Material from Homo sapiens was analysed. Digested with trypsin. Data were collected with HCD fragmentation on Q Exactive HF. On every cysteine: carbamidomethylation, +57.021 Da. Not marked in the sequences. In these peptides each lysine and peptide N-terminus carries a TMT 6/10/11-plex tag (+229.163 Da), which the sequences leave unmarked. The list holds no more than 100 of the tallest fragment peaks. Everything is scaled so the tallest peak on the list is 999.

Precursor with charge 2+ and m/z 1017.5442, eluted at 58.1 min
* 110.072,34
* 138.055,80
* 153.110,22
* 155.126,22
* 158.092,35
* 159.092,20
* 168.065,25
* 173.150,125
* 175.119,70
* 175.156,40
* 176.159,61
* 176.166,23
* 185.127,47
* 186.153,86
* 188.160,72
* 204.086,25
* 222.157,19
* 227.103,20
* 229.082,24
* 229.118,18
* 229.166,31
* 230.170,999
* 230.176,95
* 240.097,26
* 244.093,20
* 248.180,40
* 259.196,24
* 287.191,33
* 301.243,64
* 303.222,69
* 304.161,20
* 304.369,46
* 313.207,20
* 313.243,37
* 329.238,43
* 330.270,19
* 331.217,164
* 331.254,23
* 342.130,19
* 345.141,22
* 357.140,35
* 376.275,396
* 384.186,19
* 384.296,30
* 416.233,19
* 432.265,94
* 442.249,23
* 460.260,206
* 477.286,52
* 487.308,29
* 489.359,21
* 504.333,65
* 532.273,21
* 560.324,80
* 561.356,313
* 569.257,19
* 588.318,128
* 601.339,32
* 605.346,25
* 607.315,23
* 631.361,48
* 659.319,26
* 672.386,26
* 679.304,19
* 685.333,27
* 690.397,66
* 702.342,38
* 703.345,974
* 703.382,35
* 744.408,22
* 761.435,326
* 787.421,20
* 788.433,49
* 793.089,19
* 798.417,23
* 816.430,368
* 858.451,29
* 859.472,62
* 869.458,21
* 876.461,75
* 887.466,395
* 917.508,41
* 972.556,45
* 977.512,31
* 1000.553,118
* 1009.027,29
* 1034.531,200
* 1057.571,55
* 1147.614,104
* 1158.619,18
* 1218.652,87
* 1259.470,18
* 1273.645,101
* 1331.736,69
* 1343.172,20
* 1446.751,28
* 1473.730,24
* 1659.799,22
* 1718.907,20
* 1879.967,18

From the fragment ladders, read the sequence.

With m/z 1017.5442 and charge 2+, the precursor has a neutral mass of 2033.074 Da.

y fragments, read from the C-terminus, starting with one water and one proton (19.018):
y1 376.275: +357.257 = K(+229.16)
y2 504.333: +128.058 = Q
y3 561.356: +57.023 = G
y4 690.397: +129.041 = E
y5 761.435: +71.038 = A
y6 876.461: +115.026 = D
y7 977.512: +101.051 = T
y8 1034.531: +57.019 = G
y9 1147.614: +113.083 = L/I
y10 1218.652: +71.038 = A
y11 1331.736: +113.084 = L/I
y12 1446.751: +115.015 = D
Difference between MH+ and the last y ion: 587.33 = a gap, not read here

The b series is read from the N-terminus and starts from a proton (1.007):
b1 331.217: +330.210 = T with the terminal +229.16
b2 460.260: +129.043 = E
b3 588.318: +128.058 = Q
b4 703.345: +115.027 = D
b5 816.430: +113.085 = L/I
b6 887.466: +71.036 = A
b7 1000.553: +113.087 = L/I
b8 1057.571: +57.018 = G
b9 1158.619: +101.048 = T
b10 1273.645: +115.026 = D
b12 1473.730: +200.085 = maybe A + E; order not shown
Beyond the last b ion, up to the whole peptide (MH+, less water): 542.34 = a gap, not read here

Record: peptide TEQDLALGTDAEGQK, matched; mass 2033.068 Da, calculated. These steps cannot tell L from I.

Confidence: 0.99
Marked peaks:
185.13 int. LA
229.12 int. DL
230.17 whole tag
244.09 int. QD
303.22 a1
331.22 b1
345.14 int. GTDA
376.28 y1
432.27 a2
442.25 b2-H2O
460.26 b2
487.31 y2-NH3
504.33 y2
560.32 a3
561.36 y3
588.32 b3
672.39 y4-H2O
685.33 b4-H2O
690.40 y4
703.35 b4
744.41 y5-NH3
761.44 y5
788.43 a5
798.42 b5-H2O
816.43 b5
858.45 y6-H2O
859.47 a6
869.46 b6-H2O
876.46 y6
887.47 b6
972.56 a7
977.51 y7
1000.55 b7
1009.03 p-NH3++
1034.53 y8
1057.57 b8
1147.61 y9
1158.62 b9
1218.65 y10
1273.65 b10
1331.74 y11
1446.75 y12
1473.73 b12